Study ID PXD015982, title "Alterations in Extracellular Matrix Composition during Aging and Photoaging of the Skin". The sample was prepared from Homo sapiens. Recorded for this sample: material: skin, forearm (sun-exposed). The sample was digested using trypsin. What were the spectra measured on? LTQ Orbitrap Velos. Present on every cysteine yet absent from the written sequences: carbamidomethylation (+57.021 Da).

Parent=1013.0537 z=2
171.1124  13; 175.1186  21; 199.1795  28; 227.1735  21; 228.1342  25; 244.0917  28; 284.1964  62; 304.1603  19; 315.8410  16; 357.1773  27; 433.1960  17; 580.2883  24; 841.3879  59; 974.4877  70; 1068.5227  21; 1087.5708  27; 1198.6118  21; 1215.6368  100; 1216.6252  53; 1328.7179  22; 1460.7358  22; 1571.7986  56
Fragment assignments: 175.1186 (y1); 304.1603 (y2); 974.4877 (y8); 1087.5708 (y9); 1215.6368 (y10); 1328.7179 (y11); 1571.7986 (y13); 227.1735 (b2); 284.1964 (b3); 1198.6118 (y10-NH3); 199.1795 (a2); 171.1124 (int(IG)); 228.1342 (int(GAV)); 244.0917 (int(DQ)); 357.1773 (int(DQI))
Candidates:
- IIGAVDQIQLTQAQLEER (0.99)
Modifications: none; Elemental formula: C87H149N25O30; Precursor error: +1.3 ppm; Bonds covered: 9 of 17; Protein match: Caveolae-associated protein 1 (CAVIN1, Q6NZI2); Protein positions: 61-78; Order not shown by the fragments: A4-V5, D6-Q7, T11-E16